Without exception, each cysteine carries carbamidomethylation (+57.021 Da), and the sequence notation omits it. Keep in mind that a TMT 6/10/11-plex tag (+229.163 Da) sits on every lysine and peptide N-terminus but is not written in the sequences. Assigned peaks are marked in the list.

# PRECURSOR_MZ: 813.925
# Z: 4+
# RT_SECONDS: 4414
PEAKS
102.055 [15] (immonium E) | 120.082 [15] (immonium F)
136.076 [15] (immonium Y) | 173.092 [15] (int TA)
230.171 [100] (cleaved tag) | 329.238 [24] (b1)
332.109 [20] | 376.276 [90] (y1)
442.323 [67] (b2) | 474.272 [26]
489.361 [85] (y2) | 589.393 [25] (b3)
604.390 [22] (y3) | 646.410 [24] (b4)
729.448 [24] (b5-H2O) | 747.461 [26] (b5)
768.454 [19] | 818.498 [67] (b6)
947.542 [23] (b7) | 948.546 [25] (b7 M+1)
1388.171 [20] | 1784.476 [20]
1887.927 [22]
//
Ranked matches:
1) VLFGTAEAATNDDYKNPGYYDIK | 90%
Mods: only the fixed ones; Molecular formula: C140[13C]12H229N30[15N]3O45; Calculated mass: 3251.6959 Da; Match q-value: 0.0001; Source protein: Intelectin-1 isoform X1 (itln1, A0AC58JFF1); Residues: 124-146; Measured neutral mass: 3251.671 Da; Order not fixed by the main ion series: A8-Y20

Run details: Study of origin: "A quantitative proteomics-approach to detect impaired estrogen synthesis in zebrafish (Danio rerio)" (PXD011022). Sample origin: Danio rerio. Recorded for this sample: material: liver; time: 21 days exposure. Peptides were produced with trypsin as the protease. Note that the instrument was Q Exactive.